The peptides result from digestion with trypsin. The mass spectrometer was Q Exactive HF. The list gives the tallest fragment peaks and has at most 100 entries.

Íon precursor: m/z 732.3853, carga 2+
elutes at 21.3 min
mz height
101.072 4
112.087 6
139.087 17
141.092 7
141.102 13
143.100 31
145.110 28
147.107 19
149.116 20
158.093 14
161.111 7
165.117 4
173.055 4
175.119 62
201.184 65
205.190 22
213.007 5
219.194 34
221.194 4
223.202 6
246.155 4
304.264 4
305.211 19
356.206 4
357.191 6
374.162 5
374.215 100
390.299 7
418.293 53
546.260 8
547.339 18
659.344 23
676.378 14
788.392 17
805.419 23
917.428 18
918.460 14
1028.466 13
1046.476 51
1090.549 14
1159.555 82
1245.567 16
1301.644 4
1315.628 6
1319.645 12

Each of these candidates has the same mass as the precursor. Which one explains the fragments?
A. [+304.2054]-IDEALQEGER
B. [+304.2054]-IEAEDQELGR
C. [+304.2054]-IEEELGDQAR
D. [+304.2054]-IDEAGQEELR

Choice C ([+304.2054]-IEEELGDQAR). Matched b and y fragment ions: 3 for A, 5 for B, 13 for C and 3 for D.

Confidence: almost certain
Peak assignments: imm. Q 101.072 | imm. R-NH3 112.087 | y1-NH3 158.093 | internal-GD 173.055 | y1 175.119 | y2 246.155 | cleaved tag 305.211 | y3-NH3 357.191 | y3 374.215 | a1 390.299 | b1 418.293 | y5 546.260 | b2 547.339 | y6 659.344 | b3 676.378 | y7 788.392 | b4 805.419 | y8 917.428 | y9-H2O 1028.466 | y9 1046.476 | b7 1090.549